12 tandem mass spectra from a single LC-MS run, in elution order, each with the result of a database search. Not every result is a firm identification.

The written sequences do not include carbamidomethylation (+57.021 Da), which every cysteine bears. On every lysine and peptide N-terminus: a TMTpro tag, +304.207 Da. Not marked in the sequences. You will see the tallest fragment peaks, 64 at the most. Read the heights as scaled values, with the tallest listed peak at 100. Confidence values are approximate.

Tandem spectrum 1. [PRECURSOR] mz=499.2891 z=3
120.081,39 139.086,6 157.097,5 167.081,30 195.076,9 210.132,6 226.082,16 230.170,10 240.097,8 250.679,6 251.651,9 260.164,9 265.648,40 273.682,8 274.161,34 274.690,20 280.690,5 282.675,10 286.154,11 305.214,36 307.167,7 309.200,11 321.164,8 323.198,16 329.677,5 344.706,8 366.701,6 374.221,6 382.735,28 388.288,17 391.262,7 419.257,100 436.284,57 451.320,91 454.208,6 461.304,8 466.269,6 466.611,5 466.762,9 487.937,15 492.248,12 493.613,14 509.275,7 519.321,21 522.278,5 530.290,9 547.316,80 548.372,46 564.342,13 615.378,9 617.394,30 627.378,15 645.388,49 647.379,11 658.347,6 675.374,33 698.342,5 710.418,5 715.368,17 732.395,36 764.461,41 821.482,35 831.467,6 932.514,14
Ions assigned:
- 451.320: y1 +K
- 548.372: y2 +P
- 274.690: y2²⁺
- 617.394: y3 +S[Dehydrated]
- 309.200: y3²⁺
- 764.461: y4 +F
- 382.735: y4²⁺
- 821.482: y5 +G
- 419.257: b1 +N
- 547.316: b2 +Q
- 675.374: b3 +Q
- 732.395: b4 +G
- 374.221: y4-NH3²⁺
- 932.514: y6-NH3
- 466.269: y6-H2O²⁺
- 466.762: y6-NH3²⁺
- 530.290: b2-NH3
- 658.347: b3-NH3
- 715.368: b4-NH3
- 391.262: a1
- 519.321: a2
- 647.379: a3
- 493.613: precursor-NH3³⁺
- 139.086: internal S[Dehydrated]P-CO
- 167.081: internal S[Dehydrated]P
- 120.081: imm. F
- 305.214: cleaved tag
Candidate sequences:
1. NQQGFS[Dehydrated]PK, probability 0.90
Precursor mass error: +1.0 ppm; Bonds covered: 7 of 7; Protein's organism: Homo sapiens; Precursor neutral mass: 1494.845 Da

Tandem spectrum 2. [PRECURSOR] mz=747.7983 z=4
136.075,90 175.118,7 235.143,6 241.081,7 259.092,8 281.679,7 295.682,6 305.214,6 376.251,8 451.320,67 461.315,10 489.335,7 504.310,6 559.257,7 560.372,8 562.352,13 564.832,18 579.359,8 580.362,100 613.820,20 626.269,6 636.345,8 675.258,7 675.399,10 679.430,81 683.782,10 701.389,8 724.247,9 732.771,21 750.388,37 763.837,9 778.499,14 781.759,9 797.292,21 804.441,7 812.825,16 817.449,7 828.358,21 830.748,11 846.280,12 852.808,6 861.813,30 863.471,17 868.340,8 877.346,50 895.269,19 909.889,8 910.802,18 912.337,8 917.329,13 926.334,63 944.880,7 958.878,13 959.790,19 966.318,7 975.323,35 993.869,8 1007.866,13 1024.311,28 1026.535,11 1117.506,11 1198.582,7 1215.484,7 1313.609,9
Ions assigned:
- 451.320: y1 +K
- 580.362: y2 +E
- 679.430: y3 +V
- 778.499: y4 +V
- 461.315: b1 +R
- 830.748: b10²⁺
- 895.269: b11²⁺ +E
- 959.790: b12²⁺ +E
- 1024.311: b13²⁺ +E
- 562.352: y2-H2O
- 281.679: y2-H2O²⁺
- 944.880: y12-H2O²⁺
- 817.449: b5-H3PO4
- 724.247: b9-H3PO4²⁺
- 781.759: b10-H3PO4²⁺
- 846.280: b11-H3PO4²⁺
- 910.802: b12-H3PO4²⁺
- 975.323: b13-H3PO4²⁺
- 241.081: internal EE-H2O
- 259.092: internal EE
- 136.075: imm. Y
- 305.214: cleaved tag
Candidate sequences:
1. RT[Phospho]ADSS[Phospho]S[Phospho]S[Phospho]EDEEEYVVEK, probability 0.50
2. RTADS[Phospho]S[Phospho]S[Phospho]S[Phospho]EDEEEYVVEK, probability 0.35
3. RT[Phospho]ADS[Phospho]S[Phospho]S[Phospho]SEDEEEYVVEK, probability 0.05
Protein's organism: Homo sapiens; Precursor neutral mass: 2987.164 Da

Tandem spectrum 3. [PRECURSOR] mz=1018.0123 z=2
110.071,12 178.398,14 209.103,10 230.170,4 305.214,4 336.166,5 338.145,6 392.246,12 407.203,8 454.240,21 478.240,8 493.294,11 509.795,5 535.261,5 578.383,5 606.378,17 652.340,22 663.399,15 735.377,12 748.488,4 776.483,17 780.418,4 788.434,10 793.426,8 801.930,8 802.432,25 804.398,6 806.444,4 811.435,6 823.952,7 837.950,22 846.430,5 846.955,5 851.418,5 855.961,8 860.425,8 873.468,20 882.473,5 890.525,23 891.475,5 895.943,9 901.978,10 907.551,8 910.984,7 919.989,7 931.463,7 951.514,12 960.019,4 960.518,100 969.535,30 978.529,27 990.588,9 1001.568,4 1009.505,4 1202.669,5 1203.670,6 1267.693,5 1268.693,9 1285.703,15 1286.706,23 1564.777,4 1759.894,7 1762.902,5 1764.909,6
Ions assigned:
- 454.240: y5
- 652.340: y7 +PT
- 392.246: b1 +S
- 493.294: b2 +T
- 606.378: b3 +I
- 663.399: b4 +G
- 776.483: b5 +L
- 890.525: b6 +N
- 1202.669: b9 +QPS
- 735.377: y8-H3PO4
- 1285.703: b10-H3PO4
- 851.418: b13-NH3²⁺
- 578.383: a3
- 748.488: a5
- 1009.505: precursor-NH3²⁺
- 336.166: internal PTH
- 407.203: internal PTHA
- 478.240: internal PTHAA
- 535.261: internal PTHAAG
- 110.071: imm. H
- 305.214: cleaved tag
- 1203.670: b9 iso1
- 1286.706: b10-H3PO4 iso1
Candidate sequences:
1. STIGLNQPST[Phospho]PTHAAGV, probability 0.98
Precursor mass error: -0.4 ppm; Bonds covered: 9 of 16; Protein's organism: Homo sapiens; Precursor neutral mass: 2034.010 Da

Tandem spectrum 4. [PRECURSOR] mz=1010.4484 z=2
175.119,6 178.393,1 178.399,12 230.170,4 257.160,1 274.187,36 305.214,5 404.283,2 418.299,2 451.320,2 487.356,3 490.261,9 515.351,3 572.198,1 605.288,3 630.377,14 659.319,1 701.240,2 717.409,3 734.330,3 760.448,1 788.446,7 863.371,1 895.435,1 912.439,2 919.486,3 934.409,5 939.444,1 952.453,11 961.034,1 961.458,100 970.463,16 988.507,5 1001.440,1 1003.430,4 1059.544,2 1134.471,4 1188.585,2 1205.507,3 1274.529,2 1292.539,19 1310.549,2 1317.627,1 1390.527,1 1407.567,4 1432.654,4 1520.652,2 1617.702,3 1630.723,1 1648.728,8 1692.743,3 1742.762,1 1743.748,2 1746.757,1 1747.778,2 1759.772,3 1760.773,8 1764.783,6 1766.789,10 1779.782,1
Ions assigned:
- 175.119: y1 +R
- 274.187: y2 +V
- 490.261: y4 +TD
- 605.288: y5 +D
- 734.330: y6 +E
- 863.371: y7 +E
- 934.409: y8 +A
- 1390.527: y12
- 515.351: b2 +PL
- 630.377: b3 +D
- 717.409: b4 +S
- 788.446: b5 +A
- 919.486: b6 +M
- 257.160: y2-NH3
- 1003.430: y9-H3PO4
- 1134.471: y10-H3PO4
- 1205.507: y11-H3PO4
- 1292.539: y12-H3PO4
- 1407.567: y13-H3PO4
- 1520.652: y14-H3PO4
- 988.507: b7-H3PO4
- 1059.544: b8-H3PO4
- 1188.585: b9-H3PO4
- 1317.627: b10-H3PO4
- 1432.654: b11-H3PO4
- 1648.728: b13-H3PO4
- 487.356: a2
- 760.448: a5
- 961.458: precursor-H3PO4²⁺
- 1001.440: precursor-H2O²⁺
- 305.214: cleaved tag
Candidate sequences:
1. PLDSAMS[Phospho]AEEDTDVR, probability 0.99
Precursor mass error: -0.3 ppm; Bonds covered: 12 of 14; Protein's organism: Homo sapiens; Precursor neutral mass: 2018.882 Da

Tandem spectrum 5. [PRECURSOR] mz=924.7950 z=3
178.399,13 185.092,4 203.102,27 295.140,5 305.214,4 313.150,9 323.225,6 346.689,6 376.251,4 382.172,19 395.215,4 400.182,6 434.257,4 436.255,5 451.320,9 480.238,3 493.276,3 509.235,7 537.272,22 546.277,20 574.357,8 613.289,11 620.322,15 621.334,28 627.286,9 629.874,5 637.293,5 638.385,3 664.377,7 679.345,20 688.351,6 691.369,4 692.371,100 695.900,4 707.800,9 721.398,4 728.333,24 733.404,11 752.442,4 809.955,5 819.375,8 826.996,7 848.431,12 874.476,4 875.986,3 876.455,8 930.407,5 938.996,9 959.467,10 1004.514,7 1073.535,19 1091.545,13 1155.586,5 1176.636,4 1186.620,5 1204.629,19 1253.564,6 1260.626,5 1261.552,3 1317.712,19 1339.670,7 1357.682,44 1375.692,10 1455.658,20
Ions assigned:
- 203.102: y2 +PS
- 819.375: y7
- 1261.552: y11
- 1455.658: y13 +PP
- 728.333: y13²⁺
- 436.255: b1 +M
- 493.276: b2 +G
- 621.334: b3 +Q
- 692.371: b4 +A
- 876.455: b6 +PS
- 1004.514: b7 +Q
- 1091.545: b8 +S
- 1204.629: b9 +L
- 1317.712: b10 +L
- 185.092: y2-H2O
- 721.398: y7-H3PO4
- 930.407: y8-NH3
- 1260.626: y12-H3PO4
- 1357.682: y13-H3PO4
- 679.345: y13-H3PO4²⁺
- 1073.535: b8-H2O
- 1186.620: b9-H2O
- 664.377: a4
- 1176.636: a9
- 295.140: internal PSQ-H2O
- 313.150: internal PSQ
- 400.182: internal PSQS
- 509.235: internal PPAQD
- 637.293: internal PPAQDQ
- 305.214: cleaved tag
Candidate sequences:
1. MGQAPSQSLLPPAQDQPRS[Phospho]PVPS, probability 0.99
Precursor mass error: -0.2 ppm; Bonds covered: 12 of 22; Protein's organism: Homo sapiens; Precursor neutral mass: 2771.363 Da

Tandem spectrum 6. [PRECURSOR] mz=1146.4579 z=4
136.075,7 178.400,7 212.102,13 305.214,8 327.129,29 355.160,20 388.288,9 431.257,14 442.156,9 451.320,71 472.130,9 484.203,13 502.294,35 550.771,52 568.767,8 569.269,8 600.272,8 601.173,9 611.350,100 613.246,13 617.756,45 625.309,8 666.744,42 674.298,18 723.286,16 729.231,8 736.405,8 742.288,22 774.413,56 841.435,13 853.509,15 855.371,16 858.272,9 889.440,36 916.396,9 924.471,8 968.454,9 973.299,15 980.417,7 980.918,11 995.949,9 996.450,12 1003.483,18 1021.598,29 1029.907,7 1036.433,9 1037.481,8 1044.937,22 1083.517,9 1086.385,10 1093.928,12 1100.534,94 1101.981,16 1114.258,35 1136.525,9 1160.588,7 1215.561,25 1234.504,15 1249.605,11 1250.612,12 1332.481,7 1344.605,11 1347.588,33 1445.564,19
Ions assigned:
- 451.320: y1 +K
- 611.350: y2 +C
- 774.413: y3 +Y
- 889.440: y4 +D
- 1003.483: y5 +N
- 1100.534: y6 +P
- 550.771: y6²⁺
- 1215.561: y7 +D
- 1344.605: y8 +E
- 600.272: b3 +GS[Phospho]A
- 1332.481: b9
- 666.744: b9²⁺
- 1445.564: b10 +L
- 723.286: b10²⁺
- 1093.928: b16²⁺
- 1083.517: y6-NH3
- 431.257: b2-H3PO4
- 502.294: b3-H3PO4
- 736.405: b5-H3PO4
- 1234.504: b9-H3PO4
- 617.756: b9-H3PO4²⁺
- 1347.588: b10-H3PO4
- 674.298: b10-H3PO4²⁺
- 980.417: b15-H3PO4²⁺
- 1044.937: b16-H3PO4²⁺
- 212.102: internal PN
- 327.129: internal DPN
- 355.160: internal PEQ
- 442.156: internal DPND
- 484.203: internal PEQE
- 613.246: internal PEQEE
- 742.288: internal PEQEEE
- 136.075: imm. Y
- 305.214: cleaved tag
- 980.918: b15-H3PO4²⁺ iso1
Candidate sequences:
1. GS[Phospho]APHS[Phospho]ESDLPEQEEEILGS[Phospho]DDDEQEDPNDYCK, probability 0.70
2. GS[Phospho]APHSES[Phospho]DLPEQEEEILGS[Phospho]DDDEQEDPNDYCK, probability 0.25
Protein's organism: Homo sapiens; Precursor neutral mass: 4581.802 Da

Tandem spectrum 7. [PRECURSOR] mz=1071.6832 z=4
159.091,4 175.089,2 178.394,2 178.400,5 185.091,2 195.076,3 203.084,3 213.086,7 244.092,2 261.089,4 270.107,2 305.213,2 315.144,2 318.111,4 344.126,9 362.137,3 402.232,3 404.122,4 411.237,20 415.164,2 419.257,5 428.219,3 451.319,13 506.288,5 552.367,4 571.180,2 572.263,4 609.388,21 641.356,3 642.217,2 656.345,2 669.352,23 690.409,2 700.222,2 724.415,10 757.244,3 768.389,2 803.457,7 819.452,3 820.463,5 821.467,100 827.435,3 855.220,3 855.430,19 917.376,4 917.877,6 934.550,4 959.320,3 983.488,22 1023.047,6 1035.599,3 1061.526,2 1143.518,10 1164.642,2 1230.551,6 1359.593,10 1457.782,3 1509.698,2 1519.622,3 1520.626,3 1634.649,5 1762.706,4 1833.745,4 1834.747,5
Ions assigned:
- 451.319: y1 +K
- 552.367: y2 +T
- 609.388: y3 +G
- 724.415: y4 +D
- 821.467: y5 +P
- 411.237: y5²⁺
- 934.550: y6 +L
- 1035.599: y7 +T
- 1164.642: y8 +E
- 419.257: b1 +N
- 506.288: b2 +S
- 669.352: b3 +Y
- 855.430: b4 +W
- 983.488: b5 +Q
- 1143.518: b6 +C
- 1230.551: b7 +S
- 1359.593: b8 +E
- 1519.622: b9 +C
- 1634.649: b10 +D
- 1762.706: b11 +Q
- 1833.745: b12 +A
- 803.457: y5-H2O
- 402.232: y5-H2O²⁺
- 641.356: a3
- 827.435: a4
- 175.089: internal MA-CO
- 185.091: internal PD-CO
- 203.084: internal MA
- 213.086: internal PD
- 244.092: internal DQ
- 261.089: internal ME
- 270.107: internal PDG
- 315.144: internal WQ
- 318.111: internal ADM
- 344.126: internal MET-H2O
- 362.137: internal MET
- 404.122: internal CDQ
- 159.091: imm. W
- 305.213: cleaved tag
- 1520.626: b9 iso1
- 1834.747: b12 iso1
Candidate sequences:
1. NSYWQCSECDQAGS[Phospho]S[Phospho]DMEADMAMETLPDGTK as its M+1 isotope, probability 0.99
Bonds covered: 20 of 30; Protein's organism: Homo sapiens; Precursor neutral mass: 4282.704 Da (M+1 peak)

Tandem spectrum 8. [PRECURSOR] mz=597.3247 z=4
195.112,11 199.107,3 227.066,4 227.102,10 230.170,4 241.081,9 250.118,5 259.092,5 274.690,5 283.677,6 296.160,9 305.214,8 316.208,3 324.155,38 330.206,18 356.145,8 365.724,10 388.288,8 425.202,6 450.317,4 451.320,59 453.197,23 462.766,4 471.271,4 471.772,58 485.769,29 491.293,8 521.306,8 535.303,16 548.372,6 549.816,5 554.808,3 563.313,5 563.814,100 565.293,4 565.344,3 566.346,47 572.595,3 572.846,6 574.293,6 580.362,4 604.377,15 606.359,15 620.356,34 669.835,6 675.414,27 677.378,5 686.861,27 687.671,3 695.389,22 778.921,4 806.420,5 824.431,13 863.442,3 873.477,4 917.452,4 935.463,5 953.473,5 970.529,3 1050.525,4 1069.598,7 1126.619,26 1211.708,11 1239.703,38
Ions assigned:
- 451.320: y1 +K
- 566.346: y2 +D
- 283.677: y2²⁺
- 695.389: y3 +E
- 824.431: y4 +E
- 953.473: y5 +E
- 1050.525: y6 +P
- 574.293: y7²⁺ +P
- 491.293: b1 +W
- 604.377: b2 +L
- 675.414: b3 +A
- 873.477: b5 +ES[Dehydrated]
- 970.529: b6 +P
- 1069.598: b7 +V
- 1126.619: b8 +G
- 1239.703: b9 +L
- 677.378: y3-H2O
- 806.420: y4-H2O
- 935.463: y5-H2O
- 565.293: y7-H2O²⁺
- 1211.708: a9
- 324.155: internal PPE
- 356.145: internal PEE
- 453.197: internal PPEE
- 305.214: cleaved tag
Candidate sequences:
1. WLAES[Dehydrated]PVGLPPEEEDK, probability 0.80
2. WLAE[Dehydrated]SPVGLPPEEEDK, probability 0.05
Protein's organism: Homo sapiens; Precursor neutral mass: 2385.270 Da

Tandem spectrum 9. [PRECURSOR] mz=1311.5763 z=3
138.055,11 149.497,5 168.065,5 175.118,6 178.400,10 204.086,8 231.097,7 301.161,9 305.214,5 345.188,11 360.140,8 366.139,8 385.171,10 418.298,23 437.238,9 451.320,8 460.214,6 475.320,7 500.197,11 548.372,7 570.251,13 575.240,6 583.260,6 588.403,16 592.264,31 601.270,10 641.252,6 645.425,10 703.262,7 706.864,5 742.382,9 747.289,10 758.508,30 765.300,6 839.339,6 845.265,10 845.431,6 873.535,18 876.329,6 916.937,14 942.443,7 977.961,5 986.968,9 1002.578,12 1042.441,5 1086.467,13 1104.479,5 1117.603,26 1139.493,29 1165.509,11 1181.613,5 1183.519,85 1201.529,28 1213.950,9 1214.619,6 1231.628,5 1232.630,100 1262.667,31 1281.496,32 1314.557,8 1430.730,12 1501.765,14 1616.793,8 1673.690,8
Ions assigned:
- 175.118: y1 +R
- 845.265: y7
- 1281.496: y11
- 641.252: y11²⁺
- 418.298: b1 +L
- 475.320: b2 +G
- 588.403: b3 +L
- 645.425: b4 +G
- 758.508: b5 +I
- 873.535: b6 +D
- 1002.578: b7 +E
- 1117.603: b8 +D
- 1232.630: b9 +D
- 1430.730: b11 +PT
- 1501.765: b12 +A
- 1616.793: b13 +D
- 345.188: y3-H3PO4
- 460.214: y4-H3PO4
- 575.240: y5-H3PO4
- 747.289: y7-H3PO4
- 876.329: y8-H3PO4
- 1086.467: y10-H3PO4
- 1183.519: y11-H3PO4
- 592.264: y11-H3PO4²⁺
- 1314.557: y12-H3PO4
- 1673.690: y15-H3PO4
- 1214.619: b9-H2O
- 231.097: internal TE
- 360.140: internal TEE
- 385.171: internal DPTA
- 437.238: internal PPLE
- 500.197: internal PTADD
- 305.214: cleaved tag
Candidate sequences:
1. LGLGIDEDDPTADDTSAAVTEEMPPLEGDDDTS[Phospho]R as its M+1 isotope, probability 0.65
2. LGLGIDEDDPTADDTSAAVTEEMPPLEGDDDT[Phospho]SR as its M+1 isotope, probability 0.35
Protein's organism: Homo sapiens; Precursor neutral mass: 3931.707 Da (M+1 peak)

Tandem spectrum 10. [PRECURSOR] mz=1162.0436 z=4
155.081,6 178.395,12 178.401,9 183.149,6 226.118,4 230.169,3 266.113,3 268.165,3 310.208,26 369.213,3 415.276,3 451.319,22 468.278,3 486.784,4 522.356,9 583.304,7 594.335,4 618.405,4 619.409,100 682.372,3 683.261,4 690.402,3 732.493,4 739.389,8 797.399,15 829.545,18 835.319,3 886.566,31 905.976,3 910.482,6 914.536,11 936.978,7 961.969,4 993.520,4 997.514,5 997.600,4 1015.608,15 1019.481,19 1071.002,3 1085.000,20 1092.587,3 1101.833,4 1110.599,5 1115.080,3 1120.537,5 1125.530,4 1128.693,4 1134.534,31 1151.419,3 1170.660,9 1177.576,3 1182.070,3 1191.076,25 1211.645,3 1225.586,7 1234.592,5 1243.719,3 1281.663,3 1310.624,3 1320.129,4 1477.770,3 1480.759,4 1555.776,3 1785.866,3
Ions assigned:
- 451.319: y1 +K
- 522.356: y2 +A
- 619.409: y3 +P
- 310.208: y3²⁺
- 732.493: y4 +L
- 829.545: y5 +P
- 415.276: y5²⁺
- 886.566: y6 +G
- 1015.608: y7 +E
- 1128.693: y8 +I
- 1243.719: y9 +D
- 468.278: b1 +Y
- 583.304: b2 +D
- 682.372: b3 +V
- 797.399: b4 +D
- 910.482: b5 +L
- 997.514: b6 +S
- 1110.599: b7 +L
- 1211.645: b8 +T
- 1555.776: b11 +TQD
- 1785.866: b13 +TE
- 961.969: b14²⁺ +H
- 1019.481: b15²⁺ +D
- 1085.000: b16²⁺ +M
- 1134.534: b17²⁺ +V
- 1191.076: b18²⁺ +I
- 1234.592: b19²⁺ +S
- 997.600: y7-H2O
- 905.976: y16-H3PO4²⁺
- 1092.587: b7-H2O
- 1125.530: b17-H2O²⁺
- 1182.070: b18-H2O²⁺
- 1225.586: b19-H2O²⁺
- 155.081: internal GP
- 268.165: internal GPL
Candidate sequences:
1. YDVDLSLTTQDTEHDMVISTS[Phospho]PS[Phospho]GGSEADIEGPLPAK as its M+1 isotope, probability 0.40
2. YDVDLSLTTQDTEHDMVISTS[Phospho]PSGGS[Phospho]EADIEGPLPAK as its M+1 isotope, probability 0.35
Precursor neutral mass: 4644.145 Da (M+1 peak)

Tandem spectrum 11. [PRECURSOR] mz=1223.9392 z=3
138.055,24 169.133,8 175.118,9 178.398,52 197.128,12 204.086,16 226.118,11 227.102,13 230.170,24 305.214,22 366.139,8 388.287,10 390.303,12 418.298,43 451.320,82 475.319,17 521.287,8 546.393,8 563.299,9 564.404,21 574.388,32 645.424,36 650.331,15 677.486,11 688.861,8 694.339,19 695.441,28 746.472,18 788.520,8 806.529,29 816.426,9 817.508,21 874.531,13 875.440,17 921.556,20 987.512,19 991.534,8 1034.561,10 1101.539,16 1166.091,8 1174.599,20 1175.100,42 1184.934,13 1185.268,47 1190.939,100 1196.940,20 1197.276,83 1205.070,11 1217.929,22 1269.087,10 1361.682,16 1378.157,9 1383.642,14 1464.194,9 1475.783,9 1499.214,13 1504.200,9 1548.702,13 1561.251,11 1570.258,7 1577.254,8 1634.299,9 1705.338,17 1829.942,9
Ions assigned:
- 451.320: y1 +K
- 564.404: y2 +I
- 677.486: y3 +L
- 806.529: y4 +E
- 921.556: y5 +D
- 418.298: b1 +L
- 475.319: b2 +G
- 574.388: b3 +V
- 645.424: b4 +A
- 746.472: b5 +T
- 817.508: b6 +A
- 874.531: b7 +G
- 1034.561: b8 +C
- 1475.783: b12
- 788.520: y4-H2O
- 1499.214: y24-H3PO4²⁺
- 1577.254: y26-H3PO4²⁺
- 1269.087: b21-H3PO4²⁺
- 1504.200: b25-H3PO4²⁺
- 390.303: a1
- 546.393: a3
- 1190.939: precursor-H3PO4³⁺
- 1217.929: precursor-NH3³⁺
- 305.214: cleaved tag
Candidate sequences:
1. LGVATAGCVNEVTEMECGRS[Phospho]EIDELIK as its M+1 isotope, probability 0.80
2. LGVATAGCVNEVT[Phospho]EMECGRSEIDELIK as its M+1 isotope, probability 0.15
Protein's organism: Homo sapiens; Precursor neutral mass: 3668.796 Da (M+1 peak)

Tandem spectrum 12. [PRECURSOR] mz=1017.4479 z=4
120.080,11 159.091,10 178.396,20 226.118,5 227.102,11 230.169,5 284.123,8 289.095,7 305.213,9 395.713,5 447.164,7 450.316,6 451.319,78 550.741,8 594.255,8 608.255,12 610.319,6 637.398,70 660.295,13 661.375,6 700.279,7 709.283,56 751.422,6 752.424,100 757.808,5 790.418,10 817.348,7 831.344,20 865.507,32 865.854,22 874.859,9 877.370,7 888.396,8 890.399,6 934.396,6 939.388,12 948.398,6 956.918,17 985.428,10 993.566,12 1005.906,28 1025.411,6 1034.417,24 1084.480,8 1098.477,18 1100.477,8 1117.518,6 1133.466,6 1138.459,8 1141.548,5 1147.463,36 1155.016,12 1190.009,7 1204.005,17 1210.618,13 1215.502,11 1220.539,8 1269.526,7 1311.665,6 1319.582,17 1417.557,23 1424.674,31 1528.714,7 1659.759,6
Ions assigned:
- 451.319: y1 +K
- 637.398: y2 +W
- 752.424: y3 +D
- 865.507: y4 +I
- 993.566: y5 +Q
- 1210.618: y7 +GC
- 1311.665: y8 +T
- 1528.714: y10 +GC
- 1659.759: y11 +M
- 888.396: b4
- 1100.477: b6 +PD
- 550.741: b6²⁺
- 1215.502: b7 +D
- 608.255: b7²⁺
- 1417.557: b9 +SD
- 709.283: b9²⁺
- 757.808: b10²⁺ +P
- 831.344: b11²⁺ +F
- 874.859: b12²⁺ +S
- 948.398: b13²⁺ +F
- 1005.906: b14²⁺ +D
- 1034.417: b15²⁺ +G
- 1147.463: b17²⁺ +PE
- 1204.005: b18²⁺ +I
- 1269.526: b19²⁺ +M
- 661.375: b3-H3PO4
- 790.418: b4-H3PO4
- 395.713: b4-H3PO4²⁺
- 1117.518: b7-H3PO4
- 1319.582: b9-H3PO4
- 660.295: b9-H3PO4²⁺
- 700.279: b9-H2O²⁺
- 865.854: b12-H2O²⁺
- 939.388: b13-H2O²⁺
- 956.918: b14-H3PO4²⁺
- 985.428: b15-H3PO4²⁺
- 1025.411: b15-H2O²⁺
- 1098.477: b17-H3PO4²⁺
- 1138.459: b17-H2O²⁺
- 1155.016: b18-H3PO4²⁺
- 1220.539: b19-H3PO4²⁺
- 227.102: internal EP
- 284.123: internal GPE
- 289.095: internal CQ
- 447.164: internal TGCQ
- 594.255: internal PFSFD
- 120.080: imm. F
- 159.091: imm. W
- 305.213: cleaved tag
Candidate sequences:
1. MRS[Phospho]EPDDSDPFSFDGPEIMGCTGCQIDWK as its M+1 isotope, probability 0.99
Bonds covered: 20 of 28; Protein's organism: Homo sapiens; Precursor neutral mass: 4065.762 Da (M+1 peak)

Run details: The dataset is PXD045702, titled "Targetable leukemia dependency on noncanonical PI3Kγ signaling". The sample originates from Homo sapiens. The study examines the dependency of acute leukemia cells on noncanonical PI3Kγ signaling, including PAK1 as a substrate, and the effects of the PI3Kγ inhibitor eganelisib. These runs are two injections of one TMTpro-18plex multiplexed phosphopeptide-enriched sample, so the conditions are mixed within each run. Conditions of this sample: extract: phosphopeptide enrichment (Fe-NTA). Protein digestion was performed with trypsin. Mass spectrometer: Orbitrap Fusion Lumos. Fragmentation method: HCD.